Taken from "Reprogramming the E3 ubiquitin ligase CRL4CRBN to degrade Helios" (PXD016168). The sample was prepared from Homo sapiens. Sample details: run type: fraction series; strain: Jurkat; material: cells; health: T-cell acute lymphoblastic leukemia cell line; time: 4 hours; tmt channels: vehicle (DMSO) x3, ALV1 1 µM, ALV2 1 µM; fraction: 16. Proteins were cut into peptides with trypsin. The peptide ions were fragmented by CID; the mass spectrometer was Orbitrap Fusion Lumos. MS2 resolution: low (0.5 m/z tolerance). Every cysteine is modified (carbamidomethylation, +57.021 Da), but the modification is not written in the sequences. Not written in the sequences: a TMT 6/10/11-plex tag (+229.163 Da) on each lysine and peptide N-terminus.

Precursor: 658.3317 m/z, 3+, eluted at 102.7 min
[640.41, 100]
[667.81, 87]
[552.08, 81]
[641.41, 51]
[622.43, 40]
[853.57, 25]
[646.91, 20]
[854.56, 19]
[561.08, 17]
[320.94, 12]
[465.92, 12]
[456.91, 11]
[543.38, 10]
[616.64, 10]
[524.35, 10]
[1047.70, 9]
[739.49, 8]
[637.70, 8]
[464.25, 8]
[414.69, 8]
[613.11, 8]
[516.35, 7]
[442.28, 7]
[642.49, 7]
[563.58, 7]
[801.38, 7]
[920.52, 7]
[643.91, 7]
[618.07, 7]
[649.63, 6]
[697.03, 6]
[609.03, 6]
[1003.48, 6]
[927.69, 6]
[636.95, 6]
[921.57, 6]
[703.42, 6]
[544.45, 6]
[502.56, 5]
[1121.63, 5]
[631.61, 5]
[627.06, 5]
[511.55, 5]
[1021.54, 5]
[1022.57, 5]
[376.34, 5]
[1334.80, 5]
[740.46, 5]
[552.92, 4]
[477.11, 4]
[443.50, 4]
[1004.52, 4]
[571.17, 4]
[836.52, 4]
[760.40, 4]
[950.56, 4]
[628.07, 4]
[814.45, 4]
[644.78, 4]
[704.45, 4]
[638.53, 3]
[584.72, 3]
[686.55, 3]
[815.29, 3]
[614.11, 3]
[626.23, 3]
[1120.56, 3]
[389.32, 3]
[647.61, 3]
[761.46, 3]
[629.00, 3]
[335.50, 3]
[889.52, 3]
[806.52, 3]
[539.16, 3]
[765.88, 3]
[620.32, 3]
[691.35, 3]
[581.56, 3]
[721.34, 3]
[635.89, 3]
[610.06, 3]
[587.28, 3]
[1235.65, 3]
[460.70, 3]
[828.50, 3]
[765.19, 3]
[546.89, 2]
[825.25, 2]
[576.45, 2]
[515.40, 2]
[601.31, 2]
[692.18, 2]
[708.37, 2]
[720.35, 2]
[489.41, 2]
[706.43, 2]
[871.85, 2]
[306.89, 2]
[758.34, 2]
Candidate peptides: not identified
Observed mass: 1971.973 Da